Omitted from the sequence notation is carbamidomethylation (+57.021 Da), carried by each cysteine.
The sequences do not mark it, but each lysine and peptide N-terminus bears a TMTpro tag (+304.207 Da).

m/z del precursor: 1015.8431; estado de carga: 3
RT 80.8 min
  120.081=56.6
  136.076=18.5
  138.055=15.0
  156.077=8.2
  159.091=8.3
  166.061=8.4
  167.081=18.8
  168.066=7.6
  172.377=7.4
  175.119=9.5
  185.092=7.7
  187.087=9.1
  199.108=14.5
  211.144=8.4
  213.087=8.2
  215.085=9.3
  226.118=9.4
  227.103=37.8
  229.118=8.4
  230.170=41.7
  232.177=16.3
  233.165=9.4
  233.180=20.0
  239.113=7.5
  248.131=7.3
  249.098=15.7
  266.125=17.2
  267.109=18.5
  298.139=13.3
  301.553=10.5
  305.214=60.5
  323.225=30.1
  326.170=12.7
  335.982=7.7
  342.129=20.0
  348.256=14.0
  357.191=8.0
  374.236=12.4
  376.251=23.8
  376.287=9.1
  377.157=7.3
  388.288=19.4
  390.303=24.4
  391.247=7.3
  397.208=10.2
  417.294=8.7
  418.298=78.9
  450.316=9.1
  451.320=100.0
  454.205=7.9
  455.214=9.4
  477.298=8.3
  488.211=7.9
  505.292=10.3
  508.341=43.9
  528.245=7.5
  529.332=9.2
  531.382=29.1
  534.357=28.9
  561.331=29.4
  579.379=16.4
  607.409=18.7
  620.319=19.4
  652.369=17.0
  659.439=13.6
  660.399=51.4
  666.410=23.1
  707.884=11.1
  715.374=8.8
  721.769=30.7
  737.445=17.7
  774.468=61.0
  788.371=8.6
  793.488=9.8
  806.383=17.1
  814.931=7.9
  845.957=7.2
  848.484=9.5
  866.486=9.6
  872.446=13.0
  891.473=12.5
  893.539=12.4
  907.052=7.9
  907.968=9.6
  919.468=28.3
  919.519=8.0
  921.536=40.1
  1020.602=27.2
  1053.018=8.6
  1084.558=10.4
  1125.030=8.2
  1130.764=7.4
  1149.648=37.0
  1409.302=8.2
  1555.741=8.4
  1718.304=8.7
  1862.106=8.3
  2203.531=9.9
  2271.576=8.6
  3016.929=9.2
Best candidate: ILQDFVEHQVDDAM(+15.99)MSEASQK 0.95
Modifications: oxidation on M14
Share of listed intensity explained: 38%
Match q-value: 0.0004
Protein: Asparagine synthetase [glutamine-hydrolyzing] (Asns, P49088)
Species: Rattus norvegicus
Precursor neutral mass: 3044.507 Da
Order taken from the database: H8-Q9, V10-D11, M15-S16
Labelled peaks:
120.081	imm(F)
305.214	intact tag
390.303	a(1)
418.298	b(1)
451.320	y(1)
531.382	b(2)
579.379	y(2)
659.439	b(3)
666.410	y(3)
707.884	b(9)²⁺
737.445	y(4)
774.468	b(4)
814.931	b(11)²⁺
848.484	y(5)-H2O
866.486	y(5)
872.446	b(12)²⁺
893.539	a(5)
907.968	b(13)²⁺
921.536	b(5)
1020.602	b(6)
1084.558	y(7)
1149.648	b(7)

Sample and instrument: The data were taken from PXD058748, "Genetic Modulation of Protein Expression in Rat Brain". The sample analysed here came from Rattus norvegicus. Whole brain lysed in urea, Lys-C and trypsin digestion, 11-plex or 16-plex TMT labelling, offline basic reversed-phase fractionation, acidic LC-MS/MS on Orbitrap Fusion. Experimental condition: material: whole brain. Digestion protease: trypsin. Peptides were fragmented with HCD and the spectra were recorded on Orbitrap Fusion.